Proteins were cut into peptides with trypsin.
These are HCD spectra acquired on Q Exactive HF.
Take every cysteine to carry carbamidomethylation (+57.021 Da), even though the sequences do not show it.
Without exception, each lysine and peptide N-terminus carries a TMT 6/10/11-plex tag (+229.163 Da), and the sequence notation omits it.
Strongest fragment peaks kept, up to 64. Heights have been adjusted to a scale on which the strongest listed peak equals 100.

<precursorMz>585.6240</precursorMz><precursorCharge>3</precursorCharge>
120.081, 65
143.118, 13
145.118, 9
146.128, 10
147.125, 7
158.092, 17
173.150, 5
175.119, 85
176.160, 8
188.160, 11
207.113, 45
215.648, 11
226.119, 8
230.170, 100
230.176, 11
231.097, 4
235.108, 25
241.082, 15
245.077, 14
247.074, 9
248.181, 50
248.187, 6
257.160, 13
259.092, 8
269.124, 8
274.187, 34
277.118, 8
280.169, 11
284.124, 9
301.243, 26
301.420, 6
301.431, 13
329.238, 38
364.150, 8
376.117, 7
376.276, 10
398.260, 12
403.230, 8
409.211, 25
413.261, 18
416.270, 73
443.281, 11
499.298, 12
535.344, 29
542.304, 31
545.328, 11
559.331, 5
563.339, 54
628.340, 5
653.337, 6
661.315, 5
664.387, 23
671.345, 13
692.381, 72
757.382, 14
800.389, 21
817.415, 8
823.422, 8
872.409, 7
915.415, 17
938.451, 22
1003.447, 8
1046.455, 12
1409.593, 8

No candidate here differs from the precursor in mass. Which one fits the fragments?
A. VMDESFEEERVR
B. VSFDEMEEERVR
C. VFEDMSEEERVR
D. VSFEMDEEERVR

D
How many b and y ions match? 9 for A, 11 for B, 9 for C and 13 for D.

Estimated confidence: near certain, 99%
Annotated peaks: 120.081: immonium F, 158.092: y1-NH3+, 175.119: y1+, 207.113: internal-SF-CO, 215.648: y3++, 230.170: whole tag, 231.097: internal-EE-CO, 235.108: internal-SF, 241.082: internal-EE-H2O, 245.077: internal-DE, 247.074: internal-MD, 257.160: y2-NH3+, 259.092: internal-EE, 274.187: y2+, 277.118: internal-FE, 280.169: y4++, 301.243: a1+, 329.238: b1+, 364.150: internal-SFE, 376.117: internal-EMD, 398.260: b2-H2O+, 409.211: y6++, 413.261: y3-NH3+, 416.270: b2+, 535.344: a3+, 542.304: y4-NH3+, 545.328: b3-H2O+, 559.331: y4+, 563.339: b3+, 664.387: a4+, 671.345: y5-NH3+, 692.381: b4+, 800.389: y6-NH3+, 817.415: y6+, 823.422: b5+, 915.415: y7-NH3+, 938.451: b6+, 1046.455: y8-NH3+, 1409.593: y11-NH3+